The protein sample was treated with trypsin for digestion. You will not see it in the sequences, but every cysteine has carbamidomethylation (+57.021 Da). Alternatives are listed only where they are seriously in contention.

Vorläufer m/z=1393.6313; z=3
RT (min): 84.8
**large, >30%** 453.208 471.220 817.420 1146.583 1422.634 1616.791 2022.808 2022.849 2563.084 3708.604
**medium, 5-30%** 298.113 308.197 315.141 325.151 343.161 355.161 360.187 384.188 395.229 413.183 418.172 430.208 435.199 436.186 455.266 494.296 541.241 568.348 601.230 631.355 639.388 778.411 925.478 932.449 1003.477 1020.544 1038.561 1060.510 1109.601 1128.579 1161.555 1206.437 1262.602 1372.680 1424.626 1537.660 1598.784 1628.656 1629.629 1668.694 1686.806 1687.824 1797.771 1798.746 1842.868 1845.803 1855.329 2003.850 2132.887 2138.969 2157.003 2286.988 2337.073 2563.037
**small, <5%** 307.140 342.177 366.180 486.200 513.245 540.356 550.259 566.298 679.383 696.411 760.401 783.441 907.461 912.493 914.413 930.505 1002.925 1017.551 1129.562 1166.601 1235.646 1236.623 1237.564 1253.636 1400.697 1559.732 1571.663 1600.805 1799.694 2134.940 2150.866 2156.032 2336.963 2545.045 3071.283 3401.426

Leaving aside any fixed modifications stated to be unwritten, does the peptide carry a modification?
Modifications to report: none.

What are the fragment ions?
m/z 395.229: y3 +FTK
m/z 494.296: y4 +V
m/z 631.355: y5 +H
m/z 760.401: y6 +E
m/z 817.420: y7 +G
m/z 932.449: y8 +D
m/z 1003.477: y9 +A
m/z 1060.510: y10 +G
m/z 1161.555: y11 +T
m/z 1262.602: y12 +T
m/z 1422.634: y13 +C
m/z 1537.660: y14 +D
m/z 1668.694: y15 +M
m/z 2022.849: y18 +PQE
m/z 2336.963: y20 +WQ
m/z 2563.084: y22 +PE
m/z 3401.426: y30
m/z 3708.604: y33 +PPL
m/z 343.161: b4
m/z 471.220: b5 +Q
m/z 778.411: b8 +PPL
m/z 925.478: b9 +F
m/z 1038.561: b10 +I
m/z 1109.601: b11 +A
m/z 1166.601: b12 +G
m/z 1253.636: b13 +S
m/z 1400.697: b14 +F
m/z 1616.791: b16 +SE
m/z 1842.868: b18 +PE
m/z 2157.003: b20 +WQ
m/z 1002.925: y18-H2O 2+
m/z 2132.887: y19-H2O
m/z 2545.045: y22-H2O
m/z 1845.803: y33-H2O 2+
m/z 325.151: b4-H2O
m/z 453.208: b5-H2O
m/z 550.259: b6-H2O
m/z 907.461: b9-H2O
m/z 1020.544: b10-H2O
m/z 1235.646: b13-H2O
m/z 1236.623: b13-NH3
m/z 1598.784: b16-H2O
m/z 308.197: internal PPL
m/z 355.161: internal PQE
m/z 366.180: internal EHV
m/z 384.188: internal PGTQ
m/z 413.183: internal PEW
m/z 455.266: internal PPLF
m/z 486.200: internal PQEM
m/z 513.245: internal EHVF
m/z 541.241: internal PEWQ
m/z 568.348: internal PPLFI
m/z 601.230: internal PQEMD
m/z 639.388: internal PPLFIA

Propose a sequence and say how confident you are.
* SPGTQPPLFIAGSFSEPEWQPQEMDCTTGADGEHVFTK, probability 99%

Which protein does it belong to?
AMP-activated protein kinase glycogen-binding domain-containing protein (SMACR_07073, A0A8S8ZLW7), residues 14 to 51.

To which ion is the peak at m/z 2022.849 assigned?
You are looking at y18 at m/z 2022.849, which corresponds to the last 18 residues (PQEMDCTTGADGEHVFTK), charge 1+.